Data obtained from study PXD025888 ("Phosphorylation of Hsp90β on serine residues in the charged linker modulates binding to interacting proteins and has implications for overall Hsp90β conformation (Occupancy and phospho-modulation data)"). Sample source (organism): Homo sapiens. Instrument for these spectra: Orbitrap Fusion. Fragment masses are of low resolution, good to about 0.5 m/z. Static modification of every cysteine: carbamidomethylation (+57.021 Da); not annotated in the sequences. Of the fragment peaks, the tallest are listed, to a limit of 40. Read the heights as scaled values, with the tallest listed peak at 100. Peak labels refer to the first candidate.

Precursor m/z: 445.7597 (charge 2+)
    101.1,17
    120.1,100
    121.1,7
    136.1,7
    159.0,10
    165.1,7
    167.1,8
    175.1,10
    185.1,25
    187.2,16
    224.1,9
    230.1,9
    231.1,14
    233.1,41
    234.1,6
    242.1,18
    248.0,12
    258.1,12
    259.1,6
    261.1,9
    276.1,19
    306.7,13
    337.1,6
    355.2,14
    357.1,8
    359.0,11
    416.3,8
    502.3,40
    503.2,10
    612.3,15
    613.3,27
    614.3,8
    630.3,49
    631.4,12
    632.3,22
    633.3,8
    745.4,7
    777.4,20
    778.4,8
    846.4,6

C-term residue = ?
It is arginine (R).

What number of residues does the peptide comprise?
Peptide length = 7 residues.

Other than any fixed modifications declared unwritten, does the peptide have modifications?
Yes, modified as follows: a heavy SILAC label on R7.

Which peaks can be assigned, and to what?
120.1	imm(F)
167.1	y1-H2O
185.1	y1
224.1	y2-H2O
233.1	a2
242.1	y2
261.1	b2
337.1	y3-H2O
355.2	y3
502.3	y4
503.2	y4 13C
612.3	y5-H2O
613.3	y5-NH3
614.3	y5-NH3 13C
630.3	y5
632.3	b5-NH3
633.3	b5-NH3 13C
777.4	y6
778.4	y6 13C

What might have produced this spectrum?
LFQFIGR(+10.01) (confidence 0.99)

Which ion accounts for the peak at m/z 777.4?
m/z 777.4 is assigned as y6, that is, the last 6 residues (FQFIGR), charge 1+.

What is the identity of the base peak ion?
m/z: 120.1 | Ion: imm(F) | Description: the immonium ion of phenylalanine